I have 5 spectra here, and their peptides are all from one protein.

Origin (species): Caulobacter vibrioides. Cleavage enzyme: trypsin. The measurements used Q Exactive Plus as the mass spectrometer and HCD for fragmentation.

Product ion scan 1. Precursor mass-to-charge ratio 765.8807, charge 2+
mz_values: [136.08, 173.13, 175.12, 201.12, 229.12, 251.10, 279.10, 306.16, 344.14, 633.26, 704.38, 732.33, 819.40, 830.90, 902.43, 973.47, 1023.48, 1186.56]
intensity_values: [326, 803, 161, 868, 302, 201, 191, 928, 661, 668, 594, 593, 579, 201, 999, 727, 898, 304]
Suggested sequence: SIEDLAGLVPDDMR
Confidence: secure
Interpreted peaks: y8 902.43, y2 306.16, b2 201.12, a2 173.13, y9 973.47, y5 633.26, y6 732.33, internal DL 229.12, y1 175.12

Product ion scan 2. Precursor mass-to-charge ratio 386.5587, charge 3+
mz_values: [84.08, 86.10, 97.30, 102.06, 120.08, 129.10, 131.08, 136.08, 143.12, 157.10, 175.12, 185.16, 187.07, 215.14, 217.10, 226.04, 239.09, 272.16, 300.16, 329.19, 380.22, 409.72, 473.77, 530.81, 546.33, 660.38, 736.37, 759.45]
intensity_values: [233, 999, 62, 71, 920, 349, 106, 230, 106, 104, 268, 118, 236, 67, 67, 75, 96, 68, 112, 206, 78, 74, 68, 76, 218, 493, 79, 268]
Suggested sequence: VGEIVNGSVKR
Confidence: secure
Interpreted peaks: Imm-L/I 86.10, y6 660.38, a2 129.10, y7 759.45, y1 175.12, internal GE 187.07, Imm-K-NH3 84.08, y5 546.33, internal GEI 300.16, b2 157.10, y7^2 380.22, Imm-E 102.06

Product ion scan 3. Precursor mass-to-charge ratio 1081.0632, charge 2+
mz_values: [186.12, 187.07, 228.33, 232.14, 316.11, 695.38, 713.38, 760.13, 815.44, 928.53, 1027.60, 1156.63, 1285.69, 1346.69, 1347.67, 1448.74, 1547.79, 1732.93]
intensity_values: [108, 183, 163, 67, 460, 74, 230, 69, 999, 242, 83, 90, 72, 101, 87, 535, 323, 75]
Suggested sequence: DAEIGKVYEEVLPPFEIGR
Confidence: secure
Interpreted peaks: y7 815.44, y12 1448.74, b3 316.11, y13 1547.79, y8 928.53, b7 713.38, b2 187.07, internal GK 186.12, b12 1346.69, y10 1156.63, y9 1027.60, y15 1732.93, b7-H2O 695.38, y11 1285.69, y2 232.14

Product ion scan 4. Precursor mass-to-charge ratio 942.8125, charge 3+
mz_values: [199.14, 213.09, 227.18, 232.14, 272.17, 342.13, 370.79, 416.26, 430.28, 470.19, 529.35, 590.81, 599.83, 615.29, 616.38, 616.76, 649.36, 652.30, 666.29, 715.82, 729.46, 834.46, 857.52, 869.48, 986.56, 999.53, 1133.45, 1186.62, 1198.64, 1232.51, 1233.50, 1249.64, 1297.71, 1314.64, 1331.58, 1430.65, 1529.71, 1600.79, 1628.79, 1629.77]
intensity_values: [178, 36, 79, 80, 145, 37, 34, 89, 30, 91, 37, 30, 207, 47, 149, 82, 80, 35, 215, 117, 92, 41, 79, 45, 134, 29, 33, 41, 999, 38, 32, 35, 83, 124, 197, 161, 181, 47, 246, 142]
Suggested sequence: VVMDEEDERVEVVVPDEQLSLAIGR
Confidence: secure
Interpreted peaks: y11 1198.64, b14 1628.79, b11^2 666.29, y11^2 599.83, b11 1331.58, b13 1529.71, b2 199.14, b12 1430.65, y6 616.38, y9 986.56, y23^2 1314.64, b12^2 715.82, y7 729.46, internal PDEQ 470.19, y4 416.26, y12 1297.71, y2 232.14, y12^2 649.36, y8 857.52, a14 1600.79, internal PDE 342.13, y5 529.35, internal PD 213.09, y11-H2O^2 590.81

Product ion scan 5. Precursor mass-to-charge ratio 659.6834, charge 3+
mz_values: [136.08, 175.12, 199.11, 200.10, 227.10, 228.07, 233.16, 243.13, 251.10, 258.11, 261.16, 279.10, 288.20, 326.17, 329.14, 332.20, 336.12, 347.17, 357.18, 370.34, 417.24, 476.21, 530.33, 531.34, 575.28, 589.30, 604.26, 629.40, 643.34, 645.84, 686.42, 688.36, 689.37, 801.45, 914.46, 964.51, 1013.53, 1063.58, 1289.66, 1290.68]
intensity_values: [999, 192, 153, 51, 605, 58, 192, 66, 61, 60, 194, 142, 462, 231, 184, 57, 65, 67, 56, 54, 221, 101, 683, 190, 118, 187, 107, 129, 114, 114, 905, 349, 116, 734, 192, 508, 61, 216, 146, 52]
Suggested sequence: LFAQEVPEVYDGVIEIR
Confidence: secure
Interpreted peaks: Imm-Y 136.08, y6 686.42, y7 801.45, y4 530.33, internal PE 227.10, y8 964.51, y2 288.20, b6 688.36, internal EVP 326.17, y3 417.24, y9 1063.58, b2 261.16, a2 233.16, y1 175.12, b8 914.46, b5 589.30, internal AQE 329.14, internal PE-CO 199.11, y11 1289.66, internal YD 279.10, y5 629.40, internal PEVYD 604.26, internal FAQE 476.21, internal FAQ 347.17, internal IE 243.13, internal YDG 336.12, b9 1013.53, internal YD-CO 251.10, internal QE 258.11, b3 332.20, internal QEV 357.18, internal AQ 200.10

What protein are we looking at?
Transcription termination/antitermination protein NusA (nusA, A0A0H3C3M7).

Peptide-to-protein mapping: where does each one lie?
DAEIGKVYEEVLPPFEIGR (96-114), VGEIVNGSVKR (144-154), LFAQEVPEVYDGVIEIR (217-233), VVMDEEDERVEVVVPDEQLSLAIGR (305-329), SIEDLAGLVPDDMR (464-477).

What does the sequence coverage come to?
A total of 86 of 548 residues (16%).